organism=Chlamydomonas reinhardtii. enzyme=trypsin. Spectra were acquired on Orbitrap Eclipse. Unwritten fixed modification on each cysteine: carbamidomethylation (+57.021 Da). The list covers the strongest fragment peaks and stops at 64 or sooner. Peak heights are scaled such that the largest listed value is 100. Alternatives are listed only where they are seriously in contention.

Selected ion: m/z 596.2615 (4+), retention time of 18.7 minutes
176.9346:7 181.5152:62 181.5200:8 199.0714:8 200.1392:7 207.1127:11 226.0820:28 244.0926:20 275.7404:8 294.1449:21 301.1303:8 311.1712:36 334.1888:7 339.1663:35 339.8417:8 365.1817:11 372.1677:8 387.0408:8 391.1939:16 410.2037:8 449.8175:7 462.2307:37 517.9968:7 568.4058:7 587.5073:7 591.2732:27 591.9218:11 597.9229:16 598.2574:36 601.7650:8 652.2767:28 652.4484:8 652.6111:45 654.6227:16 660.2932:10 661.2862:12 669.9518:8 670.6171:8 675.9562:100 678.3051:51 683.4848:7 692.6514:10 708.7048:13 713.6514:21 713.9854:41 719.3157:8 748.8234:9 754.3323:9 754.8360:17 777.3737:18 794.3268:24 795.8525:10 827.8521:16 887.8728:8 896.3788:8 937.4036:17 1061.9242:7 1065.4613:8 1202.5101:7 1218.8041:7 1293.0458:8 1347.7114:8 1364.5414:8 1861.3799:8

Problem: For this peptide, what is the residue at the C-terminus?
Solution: That is arginine (R).

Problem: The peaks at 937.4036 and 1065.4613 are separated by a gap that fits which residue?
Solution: Delta = 128.0577; match: glutamine (Q) (residue mass 128.0586).

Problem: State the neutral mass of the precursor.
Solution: That works out to 2381.017 Da: (m/z − 1.00728) × 4.

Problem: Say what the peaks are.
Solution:
391.1939 → y3 +SER
462.2307 → y4 +A
678.3051 → y6 +SE
777.3737 → y7 +V
937.4036 → y8 +C
1065.4613 → y9 +Q
1202.5101 → y10 +H
601.7650 → y10²⁺
754.3323 → y13²⁺ +AYA
827.8521 → y14²⁺ +M[Oxidation]
652.2767 → y16³⁺ +YH
675.9562 → y17³⁺ +A
713.6514 → y18³⁺ +I
244.0926 → b2 +EN
591.2732 → b5 +IAY
896.3788 → b15²⁺
597.9229 → b15³⁺
660.2932 → y6-H2O
795.8525 → y14-CH4SO²⁺
226.0820 → b2-H2O
339.1663 → b3-H2O
410.2037 → b4-H2O
794.3268 → b13-H2O²⁺
887.8728 → b15-NH3²⁺
301.1303 → int(YH)
372.1677 → int(AYH)
652.6111 → y16³⁺+i
713.9854 → y18³⁺+i
754.8360 → y13²⁺+i

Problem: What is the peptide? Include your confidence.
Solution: ENIAYHM[Oxidation]AYAHQCVSEASER
Estimated confidence: confident, 99%

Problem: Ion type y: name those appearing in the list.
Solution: y3, y4, y6, y7, y8, y9, y10, y13, y14, y16, y17 and y18.

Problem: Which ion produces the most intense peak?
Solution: m/z 675.9562 is labelled y17³⁺, which refers to the last 17 residues (AYHMAYAHQCVSEASER), charge 3+.

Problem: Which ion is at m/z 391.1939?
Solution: The m/z 391.1939 peak is y3, meaning the last 3 residues (SER), charge 1+.

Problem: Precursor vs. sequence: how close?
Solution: Theoretical m/z 596.2614; mass error +0.2 ppm.